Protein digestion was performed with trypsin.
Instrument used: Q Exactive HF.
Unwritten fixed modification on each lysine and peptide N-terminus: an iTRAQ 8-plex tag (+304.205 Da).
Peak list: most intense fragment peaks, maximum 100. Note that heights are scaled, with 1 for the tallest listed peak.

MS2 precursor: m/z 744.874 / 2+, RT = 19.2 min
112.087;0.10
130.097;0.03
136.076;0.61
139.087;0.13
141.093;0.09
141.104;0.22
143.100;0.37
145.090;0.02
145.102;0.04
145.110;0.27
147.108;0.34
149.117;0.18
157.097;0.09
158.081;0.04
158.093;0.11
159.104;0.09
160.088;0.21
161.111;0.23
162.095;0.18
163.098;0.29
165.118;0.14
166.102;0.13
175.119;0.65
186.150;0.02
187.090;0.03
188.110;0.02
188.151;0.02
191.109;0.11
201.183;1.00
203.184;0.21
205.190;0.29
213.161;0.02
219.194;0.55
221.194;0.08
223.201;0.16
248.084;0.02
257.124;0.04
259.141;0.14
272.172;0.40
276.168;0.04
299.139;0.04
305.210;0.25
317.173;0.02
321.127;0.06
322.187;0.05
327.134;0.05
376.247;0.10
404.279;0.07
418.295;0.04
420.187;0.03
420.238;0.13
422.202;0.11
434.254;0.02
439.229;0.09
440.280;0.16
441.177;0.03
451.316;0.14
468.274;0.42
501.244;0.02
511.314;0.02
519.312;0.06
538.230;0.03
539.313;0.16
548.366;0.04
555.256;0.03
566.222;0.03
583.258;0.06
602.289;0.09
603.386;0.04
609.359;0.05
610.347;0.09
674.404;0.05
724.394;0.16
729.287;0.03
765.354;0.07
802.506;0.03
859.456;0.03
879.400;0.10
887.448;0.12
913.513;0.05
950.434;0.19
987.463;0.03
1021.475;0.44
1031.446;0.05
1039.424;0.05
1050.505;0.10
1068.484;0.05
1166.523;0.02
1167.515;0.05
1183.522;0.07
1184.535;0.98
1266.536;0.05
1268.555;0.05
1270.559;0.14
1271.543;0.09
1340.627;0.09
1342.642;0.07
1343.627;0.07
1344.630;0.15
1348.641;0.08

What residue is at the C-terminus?
The residue is arginine (R).

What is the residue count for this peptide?
9 residues.

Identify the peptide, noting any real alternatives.
YAANYYYTR
Confidence: near certain, 99%
Lower-ranked matches: none

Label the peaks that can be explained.
m/z 112.087: immonium R-NH3
m/z 136.076: immonium Y
m/z 158.093: y1-NH3+
m/z 175.119: y1+
m/z 257.124: int. AAN
m/z 259.141: y2-NH3+
m/z 276.168: y2+
m/z 305.210: whole tag
m/z 420.187: int. AANY
m/z 422.202: y3-NH3+
m/z 439.229: y3+
m/z 440.280: a1+
m/z 441.177: int. NYY
m/z 468.274: b1+
m/z 511.314: a2+
m/z 539.313: b2+
m/z 602.289: y4+
m/z 610.347: b3+
m/z 724.394: b4+
m/z 765.354: y5+
m/z 859.456: a5+
m/z 879.400: y6+
m/z 887.448: b5+
m/z 950.434: y7+
m/z 1021.475: y8+
m/z 1050.505: b6+

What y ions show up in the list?
y1, y2, y3, y4, y5, y6, y7 and y8.

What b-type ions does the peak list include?
b1, b2, b3, b4, b5 and b6.

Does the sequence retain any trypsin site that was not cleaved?
No missed cleavages.